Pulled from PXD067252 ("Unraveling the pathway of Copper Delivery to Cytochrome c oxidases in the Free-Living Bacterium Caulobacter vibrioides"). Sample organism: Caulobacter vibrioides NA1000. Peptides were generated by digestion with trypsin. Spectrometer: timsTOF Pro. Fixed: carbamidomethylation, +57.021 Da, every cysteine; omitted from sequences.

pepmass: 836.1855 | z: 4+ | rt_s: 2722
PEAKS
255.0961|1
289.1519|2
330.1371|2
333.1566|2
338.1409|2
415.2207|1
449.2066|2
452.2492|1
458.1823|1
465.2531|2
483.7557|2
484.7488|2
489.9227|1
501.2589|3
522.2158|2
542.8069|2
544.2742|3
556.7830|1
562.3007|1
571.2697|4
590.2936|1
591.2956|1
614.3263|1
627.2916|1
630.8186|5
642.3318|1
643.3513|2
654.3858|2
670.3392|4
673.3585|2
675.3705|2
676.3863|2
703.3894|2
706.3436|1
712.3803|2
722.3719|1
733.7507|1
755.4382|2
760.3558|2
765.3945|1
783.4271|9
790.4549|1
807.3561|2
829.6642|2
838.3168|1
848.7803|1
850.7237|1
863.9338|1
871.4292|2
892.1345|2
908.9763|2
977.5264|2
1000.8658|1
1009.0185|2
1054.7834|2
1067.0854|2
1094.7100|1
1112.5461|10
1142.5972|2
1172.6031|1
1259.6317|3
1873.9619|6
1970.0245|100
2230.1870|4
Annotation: 542.81 (y11^2); 1970.02 (y19); 2230.19 (y21 +FI); 458.18 (b5); 571.27 (b6 +L); 670.34 (b7 +V); 783.43 (b8 +L); 1112.55 (b12); 1259.63 (b13 +F); 333.16 (internal GQF)
What it could be:
- AEGAELVLGSGQFIPGFEDQLVGAKPGDDVVVK, probability 0.90
Modifications: none | Chemical formula: C150H237N37O49 | Calculated mass: 3340.7191 Da | Explained intensity: 59% | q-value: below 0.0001 | From protein: Trigger factor (tig, B8GX17) | Residues: 190-222